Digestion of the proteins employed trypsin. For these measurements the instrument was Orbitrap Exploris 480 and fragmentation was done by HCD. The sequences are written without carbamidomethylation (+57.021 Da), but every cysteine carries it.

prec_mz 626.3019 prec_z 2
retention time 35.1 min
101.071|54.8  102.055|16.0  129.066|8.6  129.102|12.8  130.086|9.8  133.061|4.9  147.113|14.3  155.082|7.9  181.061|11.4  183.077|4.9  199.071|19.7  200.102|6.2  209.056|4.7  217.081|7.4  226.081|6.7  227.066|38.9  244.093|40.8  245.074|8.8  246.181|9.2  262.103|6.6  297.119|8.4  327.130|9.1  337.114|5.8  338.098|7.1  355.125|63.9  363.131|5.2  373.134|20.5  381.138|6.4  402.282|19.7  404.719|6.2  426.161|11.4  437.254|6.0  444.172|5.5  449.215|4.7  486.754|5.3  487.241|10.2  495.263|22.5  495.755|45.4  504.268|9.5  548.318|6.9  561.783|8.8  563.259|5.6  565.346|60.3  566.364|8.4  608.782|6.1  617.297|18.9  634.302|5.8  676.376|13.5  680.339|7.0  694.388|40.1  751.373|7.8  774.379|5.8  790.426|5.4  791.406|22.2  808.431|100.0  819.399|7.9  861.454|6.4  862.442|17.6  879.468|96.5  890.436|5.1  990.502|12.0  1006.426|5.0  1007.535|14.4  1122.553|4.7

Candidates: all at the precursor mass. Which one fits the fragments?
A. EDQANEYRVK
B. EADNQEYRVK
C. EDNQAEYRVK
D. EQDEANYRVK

EDQANEYRVK, candidate A. Count of matched b and y ions: 16 for A, 8 for B, 11 for C and 9 for D.

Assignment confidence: firm, 99%
Assignments:
101.07,Imm-Q
102.06,a1
129.10,y1-H2O
130.09,y1-NH3
147.11,y1
200.10,internal-QA
217.08,a2
227.07,b2-H2O
244.09,internal-DQ
245.07,b2
246.18,y2
355.13,b3-H2O
373.13,b3
402.28,y3
404.72,y6++
426.16,b4-H2O
444.17,b4
449.22,internal-EYR
495.26,y8-H2O++
495.76,y8-NH3++
504.27,y8++
548.32,y4-NH3
561.78,y9++
563.26,internal-NEYR
565.35,y4
617.30,p-H2O++
676.38,y5-H2O
694.39,y5
790.43,y6-H2O
791.41,y6-NH3
808.43,y6
861.45,y7-H2O
862.44,y7-NH3
879.47,y7
990.50,y8-NH3
1006.43,b8
1007.54,y8
1122.55,y9